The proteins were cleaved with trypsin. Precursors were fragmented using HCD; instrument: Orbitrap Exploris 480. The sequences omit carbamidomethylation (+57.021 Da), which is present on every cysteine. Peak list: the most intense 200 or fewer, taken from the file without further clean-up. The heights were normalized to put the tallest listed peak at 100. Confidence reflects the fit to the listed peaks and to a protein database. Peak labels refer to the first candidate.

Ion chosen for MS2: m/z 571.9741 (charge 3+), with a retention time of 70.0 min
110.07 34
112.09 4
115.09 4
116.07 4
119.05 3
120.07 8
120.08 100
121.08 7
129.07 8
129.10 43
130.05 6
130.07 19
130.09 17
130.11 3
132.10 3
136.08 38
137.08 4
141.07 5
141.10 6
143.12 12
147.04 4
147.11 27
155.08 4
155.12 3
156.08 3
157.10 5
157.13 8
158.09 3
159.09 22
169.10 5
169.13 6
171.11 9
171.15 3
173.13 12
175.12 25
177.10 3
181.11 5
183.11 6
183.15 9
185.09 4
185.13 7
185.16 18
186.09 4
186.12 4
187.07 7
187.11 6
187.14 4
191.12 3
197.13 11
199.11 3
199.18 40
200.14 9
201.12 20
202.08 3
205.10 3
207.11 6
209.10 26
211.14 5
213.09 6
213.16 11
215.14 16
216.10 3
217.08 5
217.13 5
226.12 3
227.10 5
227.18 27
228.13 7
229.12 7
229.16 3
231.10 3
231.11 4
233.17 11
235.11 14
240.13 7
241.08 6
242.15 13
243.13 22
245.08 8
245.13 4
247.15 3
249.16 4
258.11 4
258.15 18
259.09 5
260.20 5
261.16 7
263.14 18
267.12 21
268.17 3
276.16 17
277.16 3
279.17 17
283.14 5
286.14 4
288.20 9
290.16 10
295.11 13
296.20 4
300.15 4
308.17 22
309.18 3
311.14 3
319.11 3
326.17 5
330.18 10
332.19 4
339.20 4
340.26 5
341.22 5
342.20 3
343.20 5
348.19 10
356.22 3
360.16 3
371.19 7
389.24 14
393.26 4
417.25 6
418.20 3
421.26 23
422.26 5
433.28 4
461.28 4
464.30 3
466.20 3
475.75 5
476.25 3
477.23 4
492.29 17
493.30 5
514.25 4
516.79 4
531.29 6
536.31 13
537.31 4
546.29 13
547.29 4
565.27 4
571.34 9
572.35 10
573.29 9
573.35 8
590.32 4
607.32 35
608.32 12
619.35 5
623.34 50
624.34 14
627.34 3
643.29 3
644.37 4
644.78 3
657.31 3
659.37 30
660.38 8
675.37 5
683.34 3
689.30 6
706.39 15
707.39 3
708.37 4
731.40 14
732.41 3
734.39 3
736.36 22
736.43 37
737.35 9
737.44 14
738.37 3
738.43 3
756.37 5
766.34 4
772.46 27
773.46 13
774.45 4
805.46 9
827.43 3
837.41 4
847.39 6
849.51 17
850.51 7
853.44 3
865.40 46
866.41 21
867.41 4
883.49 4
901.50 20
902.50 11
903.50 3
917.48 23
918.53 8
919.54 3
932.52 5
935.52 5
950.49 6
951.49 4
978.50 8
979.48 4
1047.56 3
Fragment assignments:
ion	m/z
y1	147.11
y2	276.16
y3	389.24
y4	536.31
y5	623.34
y6	736.43
y7	849.51
b2	209.10
b3	308.17
b4	421.26
b5	492.29
b6	607.32
b7	736.36
b8	865.40
b9	978.50
b10^2	546.29
y1-H2O	129.10
y1-NH3	130.09
y2-H2O	258.15
b3-H2O	290.16
b8-H2O	847.39
a2	181.11
a4	393.26
a5	464.30
a7	708.37
a8	837.41
a9	950.49
int(IAD)	300.15
int(LSF-H2O)	330.18
int(LSF)	348.19
int(ELL)	356.22
int(LLSF)	461.28
int(SFIE)	477.23
H immonium	110.07
F immonium	120.08
F immonium isotope	121.08
y2 isotope	277.16
b3 isotope	309.18
b4 isotope	422.26
b5 isotope	493.30
y4 isotope	537.31
b6 isotope	608.32
y5 isotope	624.34
y6 isotope	737.44
y7 isotope	850.51
b8 isotope	866.41
b8 2nd isotope	867.41
Interpretation: HAVIADEELLSFIEK
Confidence in the match: near certain, 99%
Next best: n/a
Modifications: none | Molecular formula: C78H124N18O25 | Monoisotopic mass: 1712.8985 Da | Intensity explained: 40% | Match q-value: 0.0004 | Observed mass: 1712.900 Da | Residues whose order the peaks leave open: H1-A2